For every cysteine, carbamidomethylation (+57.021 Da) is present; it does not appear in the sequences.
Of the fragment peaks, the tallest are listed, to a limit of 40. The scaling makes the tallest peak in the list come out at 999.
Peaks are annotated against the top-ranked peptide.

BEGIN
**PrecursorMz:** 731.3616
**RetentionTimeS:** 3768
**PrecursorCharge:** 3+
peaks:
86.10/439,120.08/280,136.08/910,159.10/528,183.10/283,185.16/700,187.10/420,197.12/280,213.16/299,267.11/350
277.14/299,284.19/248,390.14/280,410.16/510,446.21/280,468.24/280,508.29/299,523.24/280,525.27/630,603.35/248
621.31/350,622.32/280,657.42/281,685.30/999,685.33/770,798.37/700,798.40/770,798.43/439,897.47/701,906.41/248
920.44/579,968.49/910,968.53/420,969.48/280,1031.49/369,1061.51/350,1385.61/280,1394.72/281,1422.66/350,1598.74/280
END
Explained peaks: 468.24 y4 | 525.27 y5 | 685.30 y6 | 798.37 y7 | 897.47 y8 | 968.49 y9 | 1422.66 y13 | 187.10 b2 | 1061.51 b10 | 86.10 immonium L/I | 136.08 immonium Y
Candidate sequences:
1) SVLGLWNSM[Oxidation]GYAVICGGYTK (good)
Modified residues: oxidation on M9
Chemical formula: C98H150N24O29S2
Monoisotopic mass: 2191.0442 Da
Precursor error: +8.6 ppm
Explained intensity: 38%
Bonds covered: 9 of 19
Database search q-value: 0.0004
Residues the ladder does not order: S1-V2, L3-N7, S8-G10, G17-K20

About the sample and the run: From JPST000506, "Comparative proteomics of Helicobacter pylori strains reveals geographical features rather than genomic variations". Experimental condition: organism: Helicobacter pylori. Proteins were subjected to digestion with trypsin.